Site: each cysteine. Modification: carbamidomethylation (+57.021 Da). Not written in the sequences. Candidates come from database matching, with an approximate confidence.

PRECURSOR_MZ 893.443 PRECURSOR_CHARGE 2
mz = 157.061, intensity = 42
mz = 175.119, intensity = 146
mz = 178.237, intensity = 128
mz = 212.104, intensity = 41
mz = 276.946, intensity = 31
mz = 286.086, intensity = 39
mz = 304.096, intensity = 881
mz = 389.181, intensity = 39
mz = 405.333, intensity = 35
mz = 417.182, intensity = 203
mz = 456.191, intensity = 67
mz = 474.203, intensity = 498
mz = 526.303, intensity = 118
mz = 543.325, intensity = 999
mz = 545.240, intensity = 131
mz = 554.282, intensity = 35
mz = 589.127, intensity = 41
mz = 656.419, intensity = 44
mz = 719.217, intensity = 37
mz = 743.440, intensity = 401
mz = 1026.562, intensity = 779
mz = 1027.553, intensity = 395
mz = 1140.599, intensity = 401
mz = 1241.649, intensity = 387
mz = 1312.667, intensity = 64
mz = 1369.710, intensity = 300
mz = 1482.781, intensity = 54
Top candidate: [Formyl]-QM[Oxidation]LGATNPADSLPGTIR
Est. probability: 90%
PTMs: formylation on the N-terminus and oxidation on M2 | Formula: C74H124N22O27S | Intensity explained: 87%
Explained peaks:
- 175.119: y1 +R
- 543.325: y5
- 743.440: y7 +SL
- 1026.562: y10 +PAD
- 1140.599: y11 +N
- 1241.649: y12 +T
- 1369.710: y14 +GA
- 1482.781: y15 +L
- 157.061: b1 +[Formyl]-Q
- 304.096: b2 +M[Oxidation]
- 417.182: b3 +L
- 474.203: b4 +G
- 545.240: b5 +A
- 526.303: y5-NH3
- 286.086: b2-H2O
- 456.191: b4-H2O
- 389.181: a3
- 212.104: int(NP)

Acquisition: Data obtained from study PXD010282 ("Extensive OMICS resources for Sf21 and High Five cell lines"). The study's record names Spodoptera frugiperda and Trichoplusia ni. Peptides were produced with trypsin as the protease. Peaks come from MaxQuant's processed lists, in which most multiply charged fragments are given as 1+.